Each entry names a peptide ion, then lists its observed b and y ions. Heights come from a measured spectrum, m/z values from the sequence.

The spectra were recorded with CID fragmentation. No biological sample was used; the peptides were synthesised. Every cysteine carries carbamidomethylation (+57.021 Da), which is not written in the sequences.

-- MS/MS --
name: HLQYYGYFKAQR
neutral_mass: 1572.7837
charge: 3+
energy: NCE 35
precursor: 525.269
Peak m/z	Abundance (%)	ion
175.119	2.0	y1
251.150	15.0	b2
303.178	2.0	y2
325.193	5.0	y5++
374.215	17.0	y3
379.209	2.0	b3
406.724	3.0	y6++
435.235	5.0	y7++
463.214	1.0	b7++
502.310	16.0	y4
516.767	10.0	y8++
542.272	8.0	b4
598.298	12.0	y9++
636.314	2.0	b10++
649.378	14.0	y5
662.328	100.0	y10++
705.336	3.0	b5
718.870	32.0	y11++
762.357	9.0	b6
812.441	2.0	y6
869.463	5.0	y7
925.420	7.0	b7
1032.526	3.0	y8
1072.489	3.0	b8
1195.589	1.0	y9

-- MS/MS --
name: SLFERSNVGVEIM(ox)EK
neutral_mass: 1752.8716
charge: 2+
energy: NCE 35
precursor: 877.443
Peak m/z	Abundance (%)	ion
423.191	20.0	y3
536.275	20.0	y4
633.336	20.0	b5
639.330	20.0	y11++
665.317	40.0	y5
703.851	10.0	y12++
764.386	10.0	y6
777.385	30.0	y13++
821.407	50.0	y7
833.927	20.0	y14++
834.410	30.0	b7
933.479	50.0	b8
990.500	30.0	b9
1089.569	80.0	b10
1218.611	100.0	b11
1331.695	60.0	b12
1478.731	20.0	b13
1607.773	20.0	b14

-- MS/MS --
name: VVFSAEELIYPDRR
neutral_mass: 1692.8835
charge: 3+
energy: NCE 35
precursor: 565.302
Peak m/z	Abundance (%)	ion
199.144	3.0	b2
595.812	2.0	y9++
631.330	2.0	y10++
674.846	4.0	y11++
748.381	100.0	y12++
797.915	3.0	y13++

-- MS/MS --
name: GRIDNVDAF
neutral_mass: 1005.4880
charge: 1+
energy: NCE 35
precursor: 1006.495
Peak m/z	Abundance (%)	ion
442.241	22.0	b4
556.284	4.0	b5
655.352	3.0	b6
770.379	100.0	b7
841.416	8.0	b8

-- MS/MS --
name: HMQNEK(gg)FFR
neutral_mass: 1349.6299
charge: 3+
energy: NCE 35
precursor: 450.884
Peak m/z	Abundance (%)	ion
175.119	9.0	y1
235.132	3.0	y3++
269.107	11.0	b2
320.629	3.0	b5++
322.187	33.0	y2
356.200	26.0	y4++
397.165	9.0	b3
420.722	9.0	y5++
441.698	29.0	b6++
469.256	100.0	y3
477.743	3.0	y6++
511.208	22.0	b4
515.232	7.0	b7++
541.773	3.0	y7++
588.766	2.0	b8++
607.293	11.0	y8++
640.251	22.0	b5
711.394	17.0	y4
840.436	1.0	y5
882.389	1.0	b6

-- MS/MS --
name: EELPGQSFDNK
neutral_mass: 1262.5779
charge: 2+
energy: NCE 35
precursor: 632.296
Peak m/z	Abundance (%)	ion
259.092	11.0	b2
261.156	6.0	y2
372.177	11.0	b3
376.183	3.0	y3
446.712	100.0	y8++
503.254	23.0	y9++
523.251	5.0	y4
610.283	22.0	y5
654.309	2.0	b6
738.342	2.0	y6
795.363	6.0	y7
892.416	82.0	y8
1003.437	3.0	b9
1005.500	8.0	y9

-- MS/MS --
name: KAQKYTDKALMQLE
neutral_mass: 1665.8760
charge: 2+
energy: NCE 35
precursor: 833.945
Peak m/z	Abundance (%)	ion
261.145	3.0	y2
328.198	2.0	b3
389.203	2.0	y3
418.219	2.0	b7++
456.293	2.0	b4
474.247	5.0	y8++
482.267	2.0	b8++
517.785	1.0	b9++
520.244	3.0	y4
524.771	1.0	y9++
574.327	19.0	b10++
606.302	4.0	y10++
619.356	4.0	b5
633.328	4.0	y5
639.847	4.0	b11++
670.350	5.0	y11++
704.365	18.0	y6
720.404	35.0	b6
734.379	9.0	y12++
760.419	100.0	b13++
769.898	37.0	y13++
947.487	2.0	y8
963.526	2.0	b8
1034.563	2.0	b9
1048.534	5.0	y9
1147.647	6.0	b10
1211.598	2.0	y10
1278.688	2.0	b11
1339.693	1.0	y11
1406.746	4.0	b12
1519.830	2.0	b13
1538.788	1.0	y13

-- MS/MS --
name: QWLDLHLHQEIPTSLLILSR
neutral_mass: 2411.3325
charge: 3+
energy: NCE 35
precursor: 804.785
Peak m/z	Abundance (%)	ion
262.151	2.0	y2
315.145	1.0	b2
375.235	2.0	y3
428.229	1.0	b3
488.319	8.0	y4
500.314	17.0	y9++
543.256	1.0	b4
556.856	2.0	y10++
586.304	2.0	b9++
601.403	8.0	y5
621.377	2.0	y11++
650.825	15.0	b10++
656.340	2.0	b5
685.406	9.0	y12++
707.367	45.0	b11++
714.487	5.0	y6
753.936	9.0	y13++
755.894	3.0	b12++
793.399	27.0	b6
849.934	2.0	b14++
879.007	6.0	y15++
902.567	5.0	y8
906.483	4.0	b7
935.549	23.0	y16++
963.018	4.0	b16++
993.063	10.0	y17++
999.620	100.0	y9
1019.560	2.0	b17++
1049.605	18.0	y18++
1076.102	1.0	b18++
1112.704	6.0	y10
1142.644	12.0	y19++
1241.746	5.0	y11
1369.805	2.0	y12

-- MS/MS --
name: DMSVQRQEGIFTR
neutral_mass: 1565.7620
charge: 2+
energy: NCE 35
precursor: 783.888
Peak m/z	Abundance (%)	ion
423.235	2.0	y3
593.341	13.0	y5
660.855	3.0	y11++
717.335	7.0	b6
722.383	3.0	y6
726.375	100.0	y12++
850.442	5.0	y7
974.436	9.0	b8
1031.458	1.0	b9
1144.542	4.0	b10
1291.610	2.0	b11
1392.658	2.0	b12

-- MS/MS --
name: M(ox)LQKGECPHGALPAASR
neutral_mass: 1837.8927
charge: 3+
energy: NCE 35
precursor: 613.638
Peak m/z	Abundance (%)	ion
261.127	6.7	b2
389.185	16.7	b3
432.191	3.3	b7++
440.243	20.0	y9++
480.717	6.7	b8++
488.770	13.3	y10++
501.278	76.7	y5
517.280	13.3	b4
549.247	40.0	b9++
568.785	30.0	y11++
574.302	3.3	b5
577.758	43.3	b10++
633.306	3.3	y12++
661.817	100.0	y13++
669.818	46.7	b12++
685.399	23.3	y7
703.344	16.7	b6
725.865	86.7	y14++
742.421	86.7	y8
753.863	3.3	b14++
789.894	36.7	y15++
832.898	3.3	b16++
846.436	10.0	y16++
863.375	16.7	b7
879.480	6.7	y9
976.532	6.7	y10

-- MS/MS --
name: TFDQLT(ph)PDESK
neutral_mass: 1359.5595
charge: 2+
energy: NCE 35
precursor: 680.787
Peak m/z	Abundance (%)	ion
234.145	11.0	y2
249.123	26.0	b2
363.187	8.0	y3
364.150	20.0	b3
435.186	2.0	y7++
478.214	5.0	y4
492.209	13.0	b4
499.216	3.0	y8++
556.729	29.0	y9++
575.267	100.0	y5
605.293	58.0	b5
630.263	9.0	y10++
756.281	96.0	y6
786.307	2.0	b6
869.365	40.0	y7
883.360	2.0	b7
997.424	7.0	y8
998.387	9.0	b8
1112.451	81.0	y9
1127.429	10.0	b9
1214.461	3.0	b10

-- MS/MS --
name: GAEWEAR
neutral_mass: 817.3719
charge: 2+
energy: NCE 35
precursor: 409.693
Peak m/z	Abundance (%)	ion
129.066	32.0	b2
175.119	19.0	y1
246.156	30.0	y2
258.108	23.0	b3
281.143	1.0	y4++
345.664	78.0	y5++
375.199	63.0	y3
381.182	19.0	y6++
444.188	17.0	b4
561.278	100.0	y4
573.230	13.0	b5
644.267	9.0	b6
690.321	46.0	y5

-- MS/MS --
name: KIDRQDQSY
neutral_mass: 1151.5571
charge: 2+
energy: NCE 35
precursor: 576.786
Peak m/z	Abundance (%)	ion
182.081	14.6	y1
242.186	3.4	b2
269.113	15.7	y2
357.213	20.2	b3
378.704	57.3	b6++
397.172	21.4	y3
398.683	6.7	y6++
442.733	28.1	b7++
456.196	2.2	y7++
486.249	79.8	b8++
512.199	2.2	y4
513.314	10.1	b4
640.257	2.2	y5
641.373	9.0	b5
756.400	100.0	b6
796.358	34.8	y6
884.458	15.7	b7
911.385	38.2	y7
971.490	2.2	b8
1024.469	34.8	y8

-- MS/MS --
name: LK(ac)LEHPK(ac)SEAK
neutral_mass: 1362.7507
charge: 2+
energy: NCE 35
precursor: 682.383
Peak m/z	Abundance (%)	ion
218.150	11.0	y2
284.197	36.0	b2
347.193	2.0	y3
380.721	1.0	b6++
397.281	24.0	b3
419.725	6.0	y7++
434.225	12.0	y4
465.774	3.0	b7++
484.246	4.0	y8++
509.290	2.0	b8++
526.324	13.0	b4
540.788	15.0	y9++
573.811	4.0	b9++
604.330	7.0	y5
609.330	6.0	b10++
625.841	28.0	y10++
663.382	70.0	b5
701.383	100.0	y6
760.435	2.0	b6
838.442	47.0	y7
930.541	14.0	b7
967.484	48.0	y8
1017.573	4.0	b8
1080.568	88.0	y9
1146.615	38.0	b9
1217.652	21.0	b10